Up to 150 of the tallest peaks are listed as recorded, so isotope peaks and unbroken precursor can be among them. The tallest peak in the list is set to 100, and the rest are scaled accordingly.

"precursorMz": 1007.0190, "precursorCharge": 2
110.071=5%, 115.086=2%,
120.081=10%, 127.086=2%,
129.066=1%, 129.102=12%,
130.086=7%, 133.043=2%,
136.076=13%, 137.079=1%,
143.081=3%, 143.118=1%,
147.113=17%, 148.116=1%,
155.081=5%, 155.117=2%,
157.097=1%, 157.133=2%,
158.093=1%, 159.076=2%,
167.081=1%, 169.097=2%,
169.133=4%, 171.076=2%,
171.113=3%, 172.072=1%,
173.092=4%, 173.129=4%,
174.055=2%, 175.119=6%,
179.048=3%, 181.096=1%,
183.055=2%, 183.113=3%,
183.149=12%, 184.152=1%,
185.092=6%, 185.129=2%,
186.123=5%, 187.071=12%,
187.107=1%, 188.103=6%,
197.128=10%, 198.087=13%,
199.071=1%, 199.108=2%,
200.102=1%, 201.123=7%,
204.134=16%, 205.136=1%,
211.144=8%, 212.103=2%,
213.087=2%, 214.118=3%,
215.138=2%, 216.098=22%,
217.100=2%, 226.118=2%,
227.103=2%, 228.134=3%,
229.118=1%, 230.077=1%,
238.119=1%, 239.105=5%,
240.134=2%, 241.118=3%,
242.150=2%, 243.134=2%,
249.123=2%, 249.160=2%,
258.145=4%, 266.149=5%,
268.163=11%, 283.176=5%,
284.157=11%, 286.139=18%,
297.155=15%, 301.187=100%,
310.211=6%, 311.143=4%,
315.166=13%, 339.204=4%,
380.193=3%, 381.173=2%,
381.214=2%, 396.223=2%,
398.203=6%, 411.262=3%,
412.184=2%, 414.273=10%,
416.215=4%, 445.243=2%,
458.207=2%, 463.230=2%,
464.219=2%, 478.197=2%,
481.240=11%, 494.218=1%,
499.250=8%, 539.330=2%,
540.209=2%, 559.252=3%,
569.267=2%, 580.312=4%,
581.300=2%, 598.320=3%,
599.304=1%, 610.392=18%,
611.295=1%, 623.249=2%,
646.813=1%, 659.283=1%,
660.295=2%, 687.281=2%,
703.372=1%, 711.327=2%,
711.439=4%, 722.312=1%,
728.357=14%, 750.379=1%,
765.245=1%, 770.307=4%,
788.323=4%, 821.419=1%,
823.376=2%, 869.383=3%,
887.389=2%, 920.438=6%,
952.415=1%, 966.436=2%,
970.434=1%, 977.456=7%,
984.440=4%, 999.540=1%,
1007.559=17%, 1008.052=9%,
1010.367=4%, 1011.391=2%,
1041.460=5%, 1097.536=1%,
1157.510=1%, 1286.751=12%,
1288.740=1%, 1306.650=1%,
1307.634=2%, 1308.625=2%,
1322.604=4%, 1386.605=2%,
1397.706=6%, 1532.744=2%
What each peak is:
y1 147.113
y2 204.134
y3 301.187
y4 414.273
y6 610.392
y7 711.439
y13 1397.706
b2 216.098
b3 315.166
b4 416.215
y1-H2O 129.102
y1-NH3 130.086
y2-H2O 186.123
y2-NH3 187.107
y3-H2O 283.176
y3-NH3 284.157
b2-H2O 198.087
b2-NH3 199.071
b3-H2O 297.155
b4-H2O 398.203
b5-H2O 499.250
b6-H2O 598.320
b6-NH3 599.304
a2 188.103
internal PG-CO 127.086
internal PG 155.081
internal VG 157.097
internal PV-CO 169.133
internal TP-CO 171.113
internal TV-CO 173.129
internal TP-H2O 181.096
internal TV-H2O 183.113
internal IP-CO 183.149
internal PV 197.128
internal TP 199.108
internal TV 201.123
internal IP 211.144
internal VGG 214.118
internal GGD 230.077
internal TVG-H2O 240.134
internal FT 249.123
internal TVG 258.145
internal IPG 268.163
internal PVI 310.211
internal TPVI 411.262
internal YFT 412.184
internal FTPV 445.243
internal FYF 458.207
internal FYFT 559.252
immonium F 120.081
immonium Y 136.076
immonium Y isotope 137.079
y1 isotope 148.116
internal IP-CO isotope 184.152
y2 isotope 205.136
b2 isotope 217.100
Suggested sequence: NTVTTVGGDFYFTPVIPGK
Match probability: 0.99
Mods: none
Calculated mass: 2012.0255 Da
Error: -1.0 ppm
Explained intensity: 59%
Order not fixed by the main ion series: N1-T2, T5-V6, G7-F12, P14-V15

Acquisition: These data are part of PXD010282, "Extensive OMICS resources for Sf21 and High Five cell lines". Organisms in this study: Spodoptera frugiperda and Trichoplusia ni. Sample details: strain: Sf21; material: cells; extract: tryptic peptides, high pH reversed-phase prefractionated; method: MaxQuant Andromeda peak list, HCD FTMS. The digest was prepared with trypsin. Processing: isotope clusters collapsed and converted to charge 1; other peaks left as measured.